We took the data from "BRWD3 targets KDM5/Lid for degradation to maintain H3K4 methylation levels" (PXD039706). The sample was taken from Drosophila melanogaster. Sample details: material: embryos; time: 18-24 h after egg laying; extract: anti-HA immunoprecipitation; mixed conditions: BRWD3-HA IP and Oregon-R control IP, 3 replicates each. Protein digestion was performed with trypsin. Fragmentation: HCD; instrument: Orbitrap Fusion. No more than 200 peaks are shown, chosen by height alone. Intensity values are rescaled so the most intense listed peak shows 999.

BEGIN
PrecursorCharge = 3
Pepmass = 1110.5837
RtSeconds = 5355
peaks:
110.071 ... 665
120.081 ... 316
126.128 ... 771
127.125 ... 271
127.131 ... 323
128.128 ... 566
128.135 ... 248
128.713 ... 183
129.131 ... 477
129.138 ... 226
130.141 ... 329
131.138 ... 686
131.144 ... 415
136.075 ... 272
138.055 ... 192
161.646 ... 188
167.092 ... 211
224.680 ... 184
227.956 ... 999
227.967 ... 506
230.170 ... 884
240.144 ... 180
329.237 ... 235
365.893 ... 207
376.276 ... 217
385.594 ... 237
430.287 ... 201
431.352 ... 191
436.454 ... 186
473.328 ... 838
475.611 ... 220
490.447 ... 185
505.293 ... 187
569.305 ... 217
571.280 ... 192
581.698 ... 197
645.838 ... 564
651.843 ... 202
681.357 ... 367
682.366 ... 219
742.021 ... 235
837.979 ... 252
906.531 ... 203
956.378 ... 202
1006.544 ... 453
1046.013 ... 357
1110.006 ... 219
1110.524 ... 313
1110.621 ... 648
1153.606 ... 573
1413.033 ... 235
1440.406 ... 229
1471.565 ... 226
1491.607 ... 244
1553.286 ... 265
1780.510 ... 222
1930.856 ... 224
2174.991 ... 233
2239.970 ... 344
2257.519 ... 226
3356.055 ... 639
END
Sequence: (tmt)-VIYGSAEGFHAVDLDSAEVYDIYLPK(tmt) [probable]
Mods: a TMT 6/10/11-plex tag on the N-terminus and a TMT 6/10/11-plex tag on K26; Monoisotopic mass: 3328.7273 Da; Error: +0.6 ppm; Intensity explained: 49%; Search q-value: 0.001; Order not shown by the fragments: I2-G8, V12-E18, V19-L24
Labelled peaks:
- 376.276: y1
- 473.328: y2
- 329.237: b1
- 1006.544: b8
- 1153.606: b9
- 645.838: b10²⁺
- 681.357: b11²⁺
- 1046.013: b18²⁺
- 110.071: imm H
- 120.081: imm F
- 136.075: imm Y
- 230.170: intact tag
- 126.128: reporter
- 127.125: reporter
- 127.131: reporter
- 128.128: reporter
- 128.135: reporter
- 129.131: reporter
- 129.138: reporter
- 130.141: reporter
- 131.138: reporter
- 131.144: reporter